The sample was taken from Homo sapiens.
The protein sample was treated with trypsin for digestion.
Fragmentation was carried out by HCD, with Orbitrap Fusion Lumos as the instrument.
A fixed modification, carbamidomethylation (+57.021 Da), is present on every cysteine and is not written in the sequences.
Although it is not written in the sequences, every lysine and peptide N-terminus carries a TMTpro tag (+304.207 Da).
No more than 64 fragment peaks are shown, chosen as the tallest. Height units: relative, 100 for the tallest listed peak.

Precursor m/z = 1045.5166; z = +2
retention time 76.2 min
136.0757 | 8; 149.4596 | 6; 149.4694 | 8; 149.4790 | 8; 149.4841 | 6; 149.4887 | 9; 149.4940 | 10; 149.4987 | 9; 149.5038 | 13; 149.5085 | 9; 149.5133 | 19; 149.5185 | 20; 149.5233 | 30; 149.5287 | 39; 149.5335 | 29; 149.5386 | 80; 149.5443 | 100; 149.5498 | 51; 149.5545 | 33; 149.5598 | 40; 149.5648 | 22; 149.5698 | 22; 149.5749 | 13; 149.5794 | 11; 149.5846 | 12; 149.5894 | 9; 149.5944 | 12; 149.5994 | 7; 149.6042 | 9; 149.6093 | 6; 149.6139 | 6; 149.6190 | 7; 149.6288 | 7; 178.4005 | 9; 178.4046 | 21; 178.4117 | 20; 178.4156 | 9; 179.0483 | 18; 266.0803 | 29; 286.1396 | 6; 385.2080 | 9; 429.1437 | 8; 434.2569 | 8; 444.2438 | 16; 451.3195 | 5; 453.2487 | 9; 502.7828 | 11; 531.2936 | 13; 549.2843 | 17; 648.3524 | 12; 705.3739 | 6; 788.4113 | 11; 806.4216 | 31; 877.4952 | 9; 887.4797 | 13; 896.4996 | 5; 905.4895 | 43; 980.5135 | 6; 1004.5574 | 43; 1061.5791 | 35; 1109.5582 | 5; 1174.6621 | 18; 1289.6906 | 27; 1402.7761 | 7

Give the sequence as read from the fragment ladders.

The precursor sits at m/z 1045.5166 with charge 2+, so the neutral mass is 2089.019 Da.

y series read C-terminus first; origin at water plus a proton (19.018):
y1 179.0483: +160.0305 = C(+57.02)
y2 266.0803: +87.0320 = S
y3 429.1437: +163.0634 = Y
The last y ion falls 1660.88 short of MH+, which corresponds to a gap, not read here

b series, read from the N-terminus, beginning at a proton (1.007):
b1 434.2569: +433.2496 = E with the terminal +304.21
b2 549.2843: +115.0274 = D
b3 648.3524: +99.0681 = V
b4 705.3739: +57.0215 = G
b5 806.4216: +101.0477 = T
b6 905.4895: +99.0679 = V
b7 1004.5574: +99.0679 = V
b8 1061.5791: +57.0217 = G
b9 1174.6621: +113.0830 = L/I
b10 1289.6906: +115.0285 = D
b11 1402.7761: +113.0855 = L/I

Between the cleavages of b 1402.7761 and y 429.1437, by the precursor mass: 259.11 = perhaps C(+57.02) + V, or M + Q (order unknown)

That gives EDVGTVVGLDL(259.11 Da)YSC; these steps do not settle the rest. L is written for L/I.

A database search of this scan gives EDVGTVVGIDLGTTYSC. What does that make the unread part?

259.11: GTT, 259.117 by calculation
Its calculated mass is 2089.021 Da, and the precursor gives 2089.019.

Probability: 0.99
Labelled peaks:
136.0757 → immonium Y
179.0483 → y1
266.0803 → y2
286.1396 → int GID
385.2080 → int VGID
429.1437 → y3
434.2569 → b1
549.2843 → b2
648.3524 → b3
705.3739 → b4
788.4113 → b5-H2O
806.4216 → b5
877.4952 → a6
887.4797 → b6-H2O
905.4895 → b6
1004.5574 → b7
1061.5791 → b8
1174.6621 → b9
1289.6906 → b10
1402.7761 → b11